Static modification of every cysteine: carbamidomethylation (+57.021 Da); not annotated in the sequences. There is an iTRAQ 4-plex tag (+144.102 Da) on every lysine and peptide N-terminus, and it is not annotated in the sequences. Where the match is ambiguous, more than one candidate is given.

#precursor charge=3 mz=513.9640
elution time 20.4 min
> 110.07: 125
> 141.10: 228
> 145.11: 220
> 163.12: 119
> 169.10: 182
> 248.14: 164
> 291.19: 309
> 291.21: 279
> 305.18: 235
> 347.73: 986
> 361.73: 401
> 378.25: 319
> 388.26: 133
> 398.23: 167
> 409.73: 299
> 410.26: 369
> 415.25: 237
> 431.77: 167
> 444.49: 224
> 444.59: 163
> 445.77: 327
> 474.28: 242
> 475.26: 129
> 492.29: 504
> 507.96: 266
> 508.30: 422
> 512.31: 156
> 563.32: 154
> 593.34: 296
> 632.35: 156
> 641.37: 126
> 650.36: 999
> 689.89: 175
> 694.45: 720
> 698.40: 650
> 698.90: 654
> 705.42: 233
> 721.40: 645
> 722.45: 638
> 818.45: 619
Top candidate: NRPPLPAGTNSK
Probability correct: 0.99
Alternative assignments: nothing close
Molecular formula: C61[13C]6H114N20[15N]2O19 | Calculated mass: 1538.8773 Da | Cleavages seen: 10 of 11 | From protein: Lamina-associated polypeptide 2, isoform alpha (TMPO, P42166) | Residues: 49-60 | Measured neutral mass: 1538.870 Da
Peak identities:
m/z 141.10: int. PA-CO
m/z 145.11: tag ion
m/z 169.10: int. PA
m/z 248.14: b3-NH3^2+
m/z 291.21: y1
m/z 305.18: b4^2+
m/z 361.73: b5^2+
m/z 378.25: y2
m/z 398.23: b2-NH3
m/z 409.73: y7^2+
m/z 415.25: b2
m/z 445.77: b7^2+
m/z 474.28: b8^2+
m/z 475.26: y3-NH3
m/z 492.29: y3
m/z 507.96: p-H2O^3+
m/z 508.30: p-NH3^3+
m/z 563.32: y10^2+
m/z 593.34: y4
m/z 632.35: y5-H2O
m/z 641.37: y11^2+
m/z 650.36: y5
m/z 705.42: b5-NH3
m/z 721.40: y6
m/z 818.45: y7

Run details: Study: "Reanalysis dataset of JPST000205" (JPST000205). Sample species: Homo sapiens. Conditions of this sample: strain: HCT116; material: cells; health: colorectal cancer; itraq mix: metastatic clone (116, 117) vs non-metastatic parent clone (114, 115). Peptides were produced with trypsin as the protease. These spectra were measured on LTQ Orbitrap Velos.